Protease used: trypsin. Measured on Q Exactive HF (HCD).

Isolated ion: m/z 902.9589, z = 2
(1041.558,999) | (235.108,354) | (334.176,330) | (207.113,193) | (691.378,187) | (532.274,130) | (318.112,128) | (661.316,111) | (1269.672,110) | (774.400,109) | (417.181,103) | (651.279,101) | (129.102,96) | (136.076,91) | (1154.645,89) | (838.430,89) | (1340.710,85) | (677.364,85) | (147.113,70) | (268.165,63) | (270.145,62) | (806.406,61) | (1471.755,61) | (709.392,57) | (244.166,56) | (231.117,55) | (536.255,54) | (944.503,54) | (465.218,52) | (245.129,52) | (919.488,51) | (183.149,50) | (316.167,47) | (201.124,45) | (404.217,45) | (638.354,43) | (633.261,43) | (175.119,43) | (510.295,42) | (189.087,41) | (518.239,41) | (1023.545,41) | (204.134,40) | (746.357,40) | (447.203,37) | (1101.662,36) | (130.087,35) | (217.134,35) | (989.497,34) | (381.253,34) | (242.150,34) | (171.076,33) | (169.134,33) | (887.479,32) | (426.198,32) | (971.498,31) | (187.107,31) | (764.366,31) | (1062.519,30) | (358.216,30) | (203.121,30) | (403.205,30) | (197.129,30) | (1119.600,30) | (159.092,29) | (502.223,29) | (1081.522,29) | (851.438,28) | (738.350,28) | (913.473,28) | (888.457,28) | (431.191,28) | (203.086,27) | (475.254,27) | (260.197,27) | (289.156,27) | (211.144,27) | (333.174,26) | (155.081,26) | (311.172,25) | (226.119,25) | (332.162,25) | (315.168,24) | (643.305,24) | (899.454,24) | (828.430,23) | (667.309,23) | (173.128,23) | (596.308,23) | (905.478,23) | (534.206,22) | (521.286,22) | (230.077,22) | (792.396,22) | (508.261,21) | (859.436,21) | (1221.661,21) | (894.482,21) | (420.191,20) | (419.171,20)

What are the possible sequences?
SFVMADIPGIIEGAAEGK
Match confidence: high, 99%

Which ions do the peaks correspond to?
129.102 [y1-H2O], 130.087 [y1-NH3], 147.113 [y1], 155.081 [int(PG)], 183.149 [int(IP-CO)], 187.107 [y2-NH3], 203.086 [int(MA)], 203.121 [int(VM-CO)], 204.134 [y2], 207.113 [a2], 211.144 [int(IP)], 231.117 [int(VM)], 235.108 [b2], 268.165 [int(IPG)], 315.168 [y3-H2O], 316.167 [b3-H2O], 318.112 [int(MAD)], 333.174 [y3], 334.176 [b3], 381.253 [int(IPGI)], 404.217 [y4], 417.181 [int(VMAD)], 447.203 [b4-H2O], 465.218 [b4], 475.254 [y5], 508.261 [a5], 510.295 [int(PGIIE)], 518.239 [b5-H2O], 521.286 [y11 2+], 532.274 [y6], 536.255 [b5], 633.261 [b6-H2O], 643.305 [y7-H2O], 651.279 [b6], 661.316 [y7], 746.357 [b7-H2O], 764.366 [b7], 774.400 [y8], 859.436 [y17 2+], 887.479 [y9], 944.503 [y10], 1023.545 [y11-H2O], 1041.558 [y11], 1154.645 [y12], 1269.672 [y13], 1340.710 [y14], 1471.755 [y15]

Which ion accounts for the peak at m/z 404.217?
The ion at m/z 404.217 is y4, corresponding to the last 4 residues (AEGK), charge 1+.

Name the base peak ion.
m/z 1041.558 corresponds to y11, i.e. the last 11 residues (PGIIEGAAEGK), charge 1+.

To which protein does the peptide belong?
GTPase Obg (obg, A0ABY0URH4, Maribacter dokdonensis), residues 211 to 228 (not unique: other genes encoding it, 2).

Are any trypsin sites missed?
No missed sites.